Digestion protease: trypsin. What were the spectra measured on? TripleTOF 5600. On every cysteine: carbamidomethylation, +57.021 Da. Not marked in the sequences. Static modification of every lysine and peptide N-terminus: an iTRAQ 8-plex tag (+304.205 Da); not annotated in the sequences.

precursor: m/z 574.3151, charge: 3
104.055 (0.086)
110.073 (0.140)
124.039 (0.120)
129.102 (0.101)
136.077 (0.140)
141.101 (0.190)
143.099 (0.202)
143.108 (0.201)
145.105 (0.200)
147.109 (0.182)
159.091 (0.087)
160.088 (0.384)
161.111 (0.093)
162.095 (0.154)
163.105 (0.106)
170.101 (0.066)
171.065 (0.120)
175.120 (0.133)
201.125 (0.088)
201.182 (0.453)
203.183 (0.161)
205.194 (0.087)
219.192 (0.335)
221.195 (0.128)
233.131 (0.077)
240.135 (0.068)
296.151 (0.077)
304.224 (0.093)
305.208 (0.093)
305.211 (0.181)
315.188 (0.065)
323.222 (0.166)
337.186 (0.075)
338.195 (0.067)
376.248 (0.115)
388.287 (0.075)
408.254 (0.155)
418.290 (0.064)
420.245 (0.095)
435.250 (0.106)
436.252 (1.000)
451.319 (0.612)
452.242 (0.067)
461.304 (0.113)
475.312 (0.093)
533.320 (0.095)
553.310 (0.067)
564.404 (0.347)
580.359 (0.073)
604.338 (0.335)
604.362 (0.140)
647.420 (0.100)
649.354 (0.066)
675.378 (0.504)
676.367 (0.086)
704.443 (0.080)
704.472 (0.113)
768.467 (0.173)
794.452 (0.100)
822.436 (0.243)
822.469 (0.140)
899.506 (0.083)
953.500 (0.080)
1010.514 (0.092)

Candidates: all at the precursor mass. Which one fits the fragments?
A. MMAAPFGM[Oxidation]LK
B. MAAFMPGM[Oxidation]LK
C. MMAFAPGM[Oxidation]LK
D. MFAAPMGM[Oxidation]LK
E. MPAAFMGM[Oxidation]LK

Candidate E.

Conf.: 99%
Fragment ions: y1 451.32, y2 564.40, y4 768.47, y5 899.51, b1 436.25, b3 604.34, b4 675.38, b5 822.44, b6 953.50, b7 1010.51, a1 408.25, a5 794.45, internal-PAA 240.14, imm M 104.06, tag ion 305.21